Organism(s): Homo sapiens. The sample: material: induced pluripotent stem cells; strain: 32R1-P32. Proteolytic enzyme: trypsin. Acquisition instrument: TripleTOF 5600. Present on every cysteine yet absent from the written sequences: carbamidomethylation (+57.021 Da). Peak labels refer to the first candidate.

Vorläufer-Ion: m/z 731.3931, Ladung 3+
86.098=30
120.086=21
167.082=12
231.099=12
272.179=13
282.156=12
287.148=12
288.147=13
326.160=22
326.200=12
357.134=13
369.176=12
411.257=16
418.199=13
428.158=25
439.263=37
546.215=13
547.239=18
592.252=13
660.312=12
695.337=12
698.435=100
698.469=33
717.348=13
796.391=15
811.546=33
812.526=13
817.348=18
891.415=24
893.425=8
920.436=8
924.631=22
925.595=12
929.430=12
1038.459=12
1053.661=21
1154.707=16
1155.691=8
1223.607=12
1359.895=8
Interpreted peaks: 698.435 y6+ | 86.098 L/I immonium | 428.158 b4-NH3+ | 891.415 b8+ | 924.631 y8+ | 1053.661 y9+ | 817.348 b7-NH3+ | 1154.707 y10+ | 592.252 b5+ | 1038.459 b9+
Likeliest peptide: QMNAFLEGFTELLPIDLIK
Match confidence: 0.90
Calculated mass: 2191.1599 Da | Mass error: -1.1 ppm | Explained intensity: 38% | Backbone bonds with an ion: 6 of 18 | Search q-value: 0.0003 | Order not shown by the fragments: Q1-F5, L6-G8, P14-K19